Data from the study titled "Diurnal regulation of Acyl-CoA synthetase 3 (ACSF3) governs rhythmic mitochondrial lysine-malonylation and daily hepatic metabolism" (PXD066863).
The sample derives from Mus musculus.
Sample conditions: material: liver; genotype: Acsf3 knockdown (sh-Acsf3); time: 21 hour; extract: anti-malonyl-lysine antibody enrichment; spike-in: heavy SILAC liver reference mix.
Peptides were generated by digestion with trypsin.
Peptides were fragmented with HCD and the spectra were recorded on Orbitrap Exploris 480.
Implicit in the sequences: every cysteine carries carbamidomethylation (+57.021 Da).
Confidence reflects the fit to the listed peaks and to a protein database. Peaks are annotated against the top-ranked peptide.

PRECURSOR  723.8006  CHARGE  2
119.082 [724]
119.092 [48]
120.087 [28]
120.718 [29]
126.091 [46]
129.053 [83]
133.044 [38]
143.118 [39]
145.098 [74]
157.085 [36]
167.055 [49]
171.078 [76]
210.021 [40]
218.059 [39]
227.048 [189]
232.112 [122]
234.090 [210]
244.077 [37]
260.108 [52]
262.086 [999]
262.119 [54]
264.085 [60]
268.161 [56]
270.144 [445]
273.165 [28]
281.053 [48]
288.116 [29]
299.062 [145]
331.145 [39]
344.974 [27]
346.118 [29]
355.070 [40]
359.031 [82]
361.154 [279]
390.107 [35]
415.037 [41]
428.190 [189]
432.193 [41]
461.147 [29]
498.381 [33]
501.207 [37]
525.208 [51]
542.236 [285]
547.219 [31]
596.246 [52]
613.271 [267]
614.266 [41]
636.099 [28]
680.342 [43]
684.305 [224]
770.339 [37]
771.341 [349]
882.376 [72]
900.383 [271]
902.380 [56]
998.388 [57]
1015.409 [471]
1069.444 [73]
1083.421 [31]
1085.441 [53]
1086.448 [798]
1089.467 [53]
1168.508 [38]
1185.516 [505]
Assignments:
- b2+, 262.086
- y10+, 1086.448
- y11+, 1185.516
- y9+, 1015.409
- y7+, 771.341
- y4+, 542.236
- b3+, 361.154
- y8+, 900.383
- y5+, 613.271
- y6+, 684.305
- a2+, 234.090
- y3+, 428.190
- internal CV-CO, 232.112
- y8-H2O+, 882.376
- y9-NH3+, 998.388
- y2+, 268.161
- y5-NH3+, 596.246
- internal CV, 260.108
- y4-NH3+, 525.208
- b4+, 432.193
- internal CVA, 331.145
- imm(C(cam)), 133.044
- b2-H2O+, 244.077
- internal NCD, 390.107
- b5+, 547.219
- internal ANC, 346.118
- internal ANCD, 461.147
Candidate sequences:
- TCVADESAANCDK[Label:13C(6)] | confident, 99%
Mods: a heavy SILAC label on K13
Molecular formula: C48[13C]6H89N17O25S2
Theoretical neutral mass: 1445.5858 Da
Precursor mass error: +0.6 ppm
Backbone bonds with an ion: 10 of 12
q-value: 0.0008
Protein match: Albumin (Alb, P07724)
Protein positions: 76-88
Taxon: Mus musculus
Observed mass: 1445.587 Da
Order not shown by the fragments: T1-C2, D12-K13